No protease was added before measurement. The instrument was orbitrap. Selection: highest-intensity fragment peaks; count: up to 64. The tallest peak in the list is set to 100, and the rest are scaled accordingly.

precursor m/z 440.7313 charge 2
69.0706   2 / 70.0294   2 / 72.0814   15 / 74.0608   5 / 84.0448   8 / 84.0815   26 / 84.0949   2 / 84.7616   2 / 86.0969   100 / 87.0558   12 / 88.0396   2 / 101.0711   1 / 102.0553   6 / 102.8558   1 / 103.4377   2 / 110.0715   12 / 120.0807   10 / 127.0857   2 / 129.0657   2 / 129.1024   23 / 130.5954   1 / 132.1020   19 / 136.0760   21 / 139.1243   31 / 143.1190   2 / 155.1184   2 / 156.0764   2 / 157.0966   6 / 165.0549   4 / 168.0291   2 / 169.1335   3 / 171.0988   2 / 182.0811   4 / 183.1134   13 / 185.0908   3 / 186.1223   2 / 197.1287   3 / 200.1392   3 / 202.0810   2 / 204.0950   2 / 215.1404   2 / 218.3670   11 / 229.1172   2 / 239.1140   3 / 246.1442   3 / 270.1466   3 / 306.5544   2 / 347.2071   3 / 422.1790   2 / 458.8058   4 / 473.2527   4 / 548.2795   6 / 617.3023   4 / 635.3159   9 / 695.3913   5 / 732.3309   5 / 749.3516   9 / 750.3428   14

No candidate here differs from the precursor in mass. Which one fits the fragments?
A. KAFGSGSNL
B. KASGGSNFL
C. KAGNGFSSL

KAFGSGSNL, labeled A. Matched b and y fragment ions: 7 for A, 3 for B and 3 for C.

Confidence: secure, 99%
Peak identities: L/I immonium at 86.0969, K-NH3 immonium at 84.0815, y1 at 132.1020, b2-NH3 at 183.1134, N immonium at 87.0558, F immonium at 120.0807, b7 at 635.3159, b8 at 749.3516, b6 at 548.2795, b8-NH3 at 732.3309, b7-H2O at 617.3023, b5-H2O at 473.2527, b3 at 347.2071, b2 at 200.1392, y2 at 246.1442, y2-NH3 at 229.1172, internal-SN at 202.0810